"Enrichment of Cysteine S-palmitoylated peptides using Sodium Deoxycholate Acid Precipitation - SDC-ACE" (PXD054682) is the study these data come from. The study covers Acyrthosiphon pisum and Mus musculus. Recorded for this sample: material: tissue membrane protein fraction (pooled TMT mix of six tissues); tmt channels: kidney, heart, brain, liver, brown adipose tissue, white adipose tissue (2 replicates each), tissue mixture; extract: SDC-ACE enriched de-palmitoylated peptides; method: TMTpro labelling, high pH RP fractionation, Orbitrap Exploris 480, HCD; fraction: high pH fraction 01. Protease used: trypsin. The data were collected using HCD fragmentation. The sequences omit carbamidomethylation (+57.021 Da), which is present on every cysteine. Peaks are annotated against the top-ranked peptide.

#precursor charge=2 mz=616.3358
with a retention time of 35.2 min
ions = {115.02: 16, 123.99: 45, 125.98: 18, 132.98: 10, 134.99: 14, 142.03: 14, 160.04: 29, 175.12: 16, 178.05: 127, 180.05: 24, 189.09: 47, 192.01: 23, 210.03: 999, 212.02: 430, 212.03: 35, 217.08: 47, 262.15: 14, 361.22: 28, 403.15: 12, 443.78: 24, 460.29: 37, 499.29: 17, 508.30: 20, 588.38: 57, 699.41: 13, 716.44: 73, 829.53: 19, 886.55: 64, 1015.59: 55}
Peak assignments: 175.12 -> y1 +R, 262.15 -> y2 +S, 361.22 -> y3 +V, 460.29 -> y4 +V, 588.38 -> y5 +K, 716.44 -> y6 +Q, 829.53 -> y7 +L, 886.55 -> y8 +G, 443.78 -> y8 2+, 1015.59 -> y9 +E, 508.30 -> y9 2+, 217.08 -> b2 +SE, 403.15 -> b4 +EG, 699.41 -> y6-NH3, 499.29 -> y9-H2O 2+, 189.09 -> a2
Proposed sequence: SEEGLQKVVSR
ID confidence: 99%
Formula: C51H90N16O19
Calculated monoisotopic mass: 1230.6568 Da
Error: +0.2 ppm
Explained intensity: 23%
Cleavages seen: 9 of 10
Source protein: 11-beta-hydroxysteroid dehydrogenase 1 (Hsd11b1, P50172)
Residues: 67-77